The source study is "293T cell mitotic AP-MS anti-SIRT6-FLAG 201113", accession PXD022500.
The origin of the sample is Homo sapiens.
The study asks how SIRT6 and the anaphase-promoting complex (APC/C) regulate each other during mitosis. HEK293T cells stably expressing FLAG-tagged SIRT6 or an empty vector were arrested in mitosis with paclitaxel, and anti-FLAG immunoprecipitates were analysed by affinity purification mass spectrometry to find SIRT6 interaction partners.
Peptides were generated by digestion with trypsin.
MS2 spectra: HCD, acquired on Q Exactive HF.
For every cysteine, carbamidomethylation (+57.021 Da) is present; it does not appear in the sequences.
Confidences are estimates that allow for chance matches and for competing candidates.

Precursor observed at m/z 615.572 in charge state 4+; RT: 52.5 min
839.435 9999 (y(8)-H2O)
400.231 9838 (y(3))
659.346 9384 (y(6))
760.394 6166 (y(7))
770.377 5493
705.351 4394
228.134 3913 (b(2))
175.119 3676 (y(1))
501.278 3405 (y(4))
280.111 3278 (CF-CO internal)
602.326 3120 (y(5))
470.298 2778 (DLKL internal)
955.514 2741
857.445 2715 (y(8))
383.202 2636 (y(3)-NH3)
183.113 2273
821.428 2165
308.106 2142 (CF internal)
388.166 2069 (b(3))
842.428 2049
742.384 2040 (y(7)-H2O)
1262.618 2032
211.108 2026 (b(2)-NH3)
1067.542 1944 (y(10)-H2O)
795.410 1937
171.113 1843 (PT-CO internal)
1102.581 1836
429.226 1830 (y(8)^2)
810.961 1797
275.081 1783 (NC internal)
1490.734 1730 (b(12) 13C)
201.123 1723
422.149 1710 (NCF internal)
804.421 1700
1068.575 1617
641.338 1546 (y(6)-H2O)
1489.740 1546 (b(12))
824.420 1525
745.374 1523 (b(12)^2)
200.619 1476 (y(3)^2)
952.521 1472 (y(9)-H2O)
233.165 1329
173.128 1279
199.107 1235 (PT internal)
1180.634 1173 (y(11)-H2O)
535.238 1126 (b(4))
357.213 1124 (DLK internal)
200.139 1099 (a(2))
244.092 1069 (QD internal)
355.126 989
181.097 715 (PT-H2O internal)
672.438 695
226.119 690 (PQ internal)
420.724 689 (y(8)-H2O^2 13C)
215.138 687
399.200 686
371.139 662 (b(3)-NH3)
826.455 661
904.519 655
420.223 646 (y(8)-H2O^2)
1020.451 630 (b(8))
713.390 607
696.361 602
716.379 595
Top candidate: LNCFLEQDLKLDIPTGTTPQR 0.99
Elemental formula: C107H175N29O35S
Order taken from the database: L1-N2, L5-D8, L9-D12, P19-Q20